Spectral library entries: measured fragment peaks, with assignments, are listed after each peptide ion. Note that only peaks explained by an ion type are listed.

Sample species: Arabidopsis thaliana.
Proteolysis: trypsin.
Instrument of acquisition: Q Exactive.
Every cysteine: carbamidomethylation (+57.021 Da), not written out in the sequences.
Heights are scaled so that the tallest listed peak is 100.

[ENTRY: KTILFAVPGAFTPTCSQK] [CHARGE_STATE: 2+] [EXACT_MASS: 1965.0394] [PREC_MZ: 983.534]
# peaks
120.082; 9 = imm F
129.103; 15 = y1-H2O
147.114; 5 = y1
215.140; 6 = int(TI)
230.151; 4 = b2
328.224; 4 = int(TIL)
332.200; 5 = int(LFA)
343.236; 4 = b3
456.319; 7 = b4
522.237; 4 = y4
603.391; 7 = b5
656.417; 4 = b6-H2O
674.429; 13 = b6
720.340; 38 = y6
745.508; 6 = a7
755.492; 8 = b7-H2O
773.498; 25 = b7
821.388; 9 = y7
1096.527; 6 = y10
1175.568; 6 = y11-H2O
1176.550; 5 = y11-NH3
1193.569; 100 = y11
1292.645; 11 = y12
1363.679; 11 = y13
1510.761; 10 = y14
$$$$
Conf.: high